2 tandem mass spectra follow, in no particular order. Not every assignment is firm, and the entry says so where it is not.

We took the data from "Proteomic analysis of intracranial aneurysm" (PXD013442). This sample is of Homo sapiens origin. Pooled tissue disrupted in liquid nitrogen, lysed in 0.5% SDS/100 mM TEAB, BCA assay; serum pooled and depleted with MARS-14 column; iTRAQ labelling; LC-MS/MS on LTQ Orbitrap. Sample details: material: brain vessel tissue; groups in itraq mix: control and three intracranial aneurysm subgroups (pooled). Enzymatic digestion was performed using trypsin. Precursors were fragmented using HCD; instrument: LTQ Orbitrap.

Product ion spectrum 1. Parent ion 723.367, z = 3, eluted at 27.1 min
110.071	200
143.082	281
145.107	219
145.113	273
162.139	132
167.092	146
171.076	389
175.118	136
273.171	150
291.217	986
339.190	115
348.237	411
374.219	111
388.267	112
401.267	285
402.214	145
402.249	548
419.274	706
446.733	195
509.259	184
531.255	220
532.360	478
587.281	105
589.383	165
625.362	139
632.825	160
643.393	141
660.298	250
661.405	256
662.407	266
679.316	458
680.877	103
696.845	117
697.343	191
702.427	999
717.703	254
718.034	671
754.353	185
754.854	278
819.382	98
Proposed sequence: [+144.1021]-QEEEMQAK[+144.1021]EDELQK[+144.1021] isolated at M+1
Assignment confidence: 70%
Competing matches: [+144.1021]-QEEEMQ[+0.9840]AK[+144.1021]EDELQK[+144.1021] (confidence 20%)
Source protein: Myosin-11 (MYH11, P35749); Organism: Homo sapiens
Fragment annotation (first sequence):
y1	291.217
y2	419.274
y3	532.360
y4	661.405
b1	273.171
b2	402.214
b3	531.255
b4	660.298
y2-18	401.267
y2-17	402.249
y4-18	643.393
a2	374.219
y4 M+1	662.407

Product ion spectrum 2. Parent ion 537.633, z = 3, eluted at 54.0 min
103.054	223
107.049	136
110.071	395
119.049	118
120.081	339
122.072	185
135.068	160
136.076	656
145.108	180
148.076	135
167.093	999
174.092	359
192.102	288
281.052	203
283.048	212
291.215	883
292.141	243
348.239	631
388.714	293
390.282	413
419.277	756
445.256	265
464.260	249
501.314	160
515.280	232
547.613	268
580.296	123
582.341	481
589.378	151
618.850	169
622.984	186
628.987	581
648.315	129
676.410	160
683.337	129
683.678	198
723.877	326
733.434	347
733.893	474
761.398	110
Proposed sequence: [+144.1021]-TEFSIIH[+57.0215]YAGK[+144.1021]
Assignment confidence: 50%
Competing matches: [+144.1021]-TE[+57.0215]FSIIHYAGK[+144.1021] (confidence 20%)
Fragment annotation (first sequence):
y1	291.215
y2	348.239
y3	419.277
y4	582.341
y5^2	388.714
y6^2	445.256
y9^2	618.850
b7^2	515.280
Imm-H	110.071
Imm-F	120.081
Imm-Y	136.076